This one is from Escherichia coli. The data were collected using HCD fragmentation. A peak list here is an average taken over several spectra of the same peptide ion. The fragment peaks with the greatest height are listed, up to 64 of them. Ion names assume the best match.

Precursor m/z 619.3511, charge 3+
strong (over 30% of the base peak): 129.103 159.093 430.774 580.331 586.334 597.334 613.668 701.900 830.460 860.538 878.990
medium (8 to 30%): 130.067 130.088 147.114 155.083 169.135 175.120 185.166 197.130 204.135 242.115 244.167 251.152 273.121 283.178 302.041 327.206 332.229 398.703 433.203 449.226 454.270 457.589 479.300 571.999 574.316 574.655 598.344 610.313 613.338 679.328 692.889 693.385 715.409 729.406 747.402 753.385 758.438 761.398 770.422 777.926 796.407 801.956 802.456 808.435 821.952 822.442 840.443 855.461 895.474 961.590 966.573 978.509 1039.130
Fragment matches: 147.114 y1+ +K; 204.135 y2+ +G; 332.229 y3+ +K; 479.300 y4+ +F; 860.538 y8+; 430.774 y8++; 961.590 y9+ +T; 701.900 y13++; 758.438 y14++ +I; 801.956 y15++ +S; 830.460 y16++ +G; 878.990 y17++ +P; 586.334 y17+++; 197.130 b2+ +VP; 454.270 b5+ +GSI; 753.385 b8+ +GQN; 895.474 b9+ +Q[+14.0157]; 855.461 b17++; 129.103 y1-H2O+; 130.088 y1-NH3+; 692.889 y13-H2O++; 693.385 y13-NH3++; 821.952 y16-NH3++; 978.509 b10-H2O+; 169.135 a2+; 613.668 precursor-NH3+++; 155.083 internal-PG; 242.115 internal-PGS; 283.178 internal-PGK; 802.456 y15++ isotope; 822.442 y16-NH3++ isotope
Best candidate: VPGSIGQNQ[+14.0157]TPGKVFKGK
ID confidence: near certain, 99%
Close rivals: none
Molecular formula: C83H138N24O24
Bonds covered: 12 of 17
Source protein: Large ribosomal subunit protein uL3 (rplC, P60438)
Location: 142-159
Taxon: Escherichia coli
Order taken from the database: G6-N8, P11-V14